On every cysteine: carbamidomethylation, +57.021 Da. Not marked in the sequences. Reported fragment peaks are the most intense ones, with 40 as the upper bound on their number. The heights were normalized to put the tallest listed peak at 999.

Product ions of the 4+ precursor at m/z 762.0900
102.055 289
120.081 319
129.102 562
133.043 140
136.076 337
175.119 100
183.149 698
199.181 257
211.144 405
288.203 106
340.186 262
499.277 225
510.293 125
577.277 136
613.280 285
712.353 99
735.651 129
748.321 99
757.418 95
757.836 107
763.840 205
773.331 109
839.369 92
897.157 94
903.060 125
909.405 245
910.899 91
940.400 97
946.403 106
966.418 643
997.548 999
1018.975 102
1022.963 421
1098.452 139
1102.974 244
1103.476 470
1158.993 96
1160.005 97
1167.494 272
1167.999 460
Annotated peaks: 102.06 is immonium E; 120.08 is immonium F; 133.04 is immonium C(cam); 136.08 is immonium Y; 175.12 is y1; 183.15 is a2; 211.14 is b2; 288.20 is y2; 340.19 is b3; 577.28 is y4; 613.28 is b6; 712.35 is b7; 735.65 is y17³⁺; 757.84 is precursor-NH3⁴⁺; 763.84 is y12²⁺; 839.37 is y6; 909.41 is y14²⁺; 966.42 is y15²⁺; 1022.96 is y16²⁺; 1098.45 is y9; 1102.97 is y17²⁺; 1103.48 is y17²⁺ M+1; 1158.99 is y18-NH3²⁺; 1167.49 is y18²⁺; 1168.00 is y18²⁺ M+1
Top hit: PLESDAVECLNYQHYKGSDFDCELR (confident, 99%)
PTMs: only the fixed ones
Elemental formula: C130H193N35O46S2
Measured neutral mass: 3044.331 Da
Residues whose order the peaks leave open: P1-L2, S4-A6, Y12-Q13, H14-K16, G17-D19, F20-D21, C22-E23

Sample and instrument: The analysed material came from Homo sapiens. Experimental condition: strain: K562; material: nuclear fraction; extract: total protein; method: nanoLC-MS/MS Q Exactive Plus, data-dependent. Frag. method: HCD.